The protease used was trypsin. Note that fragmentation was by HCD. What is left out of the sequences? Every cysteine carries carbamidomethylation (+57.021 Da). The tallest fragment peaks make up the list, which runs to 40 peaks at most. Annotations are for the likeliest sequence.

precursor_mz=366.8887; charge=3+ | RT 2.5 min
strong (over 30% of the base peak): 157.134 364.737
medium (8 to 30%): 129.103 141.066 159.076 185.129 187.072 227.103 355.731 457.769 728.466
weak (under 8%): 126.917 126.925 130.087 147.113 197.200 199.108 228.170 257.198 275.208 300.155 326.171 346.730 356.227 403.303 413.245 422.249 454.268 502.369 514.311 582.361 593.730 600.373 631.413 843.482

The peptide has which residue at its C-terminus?
Lysine, K.

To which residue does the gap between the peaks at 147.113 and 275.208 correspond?
A residue mass of 128.095, that of lysine (K), matches the observed gap of 128.095.

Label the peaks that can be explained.
y1-H2O+ at 129.10, y1-NH3+ at 130.09, y1+ at 147.11, a2+ at 157.13, internal AD-CO at 159.08, b2+ at 185.13, internal AD at 187.07, internal PE-CO at 199.11, internal PE at 227.10, a3+ at 228.17, y2-H2O+ at 257.20, y2+ at 275.21, internal IAD at 300.16, internal PEV at 326.17, y6-H2O++ at 355.73, y6-NH3++ at 356.23, y6++ at 364.74, y3+ at 403.30, y7-H2O++ at 413.25, y7++ at 422.25, internal PEVK at 454.27, y8++ at 457.77, y4+ at 502.37, y9++ at 514.31, internal PEVKK at 582.36, y5+ at 631.41, y6+ at 728.47

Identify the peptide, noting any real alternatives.
* AIADPEVKKK (high, 99%)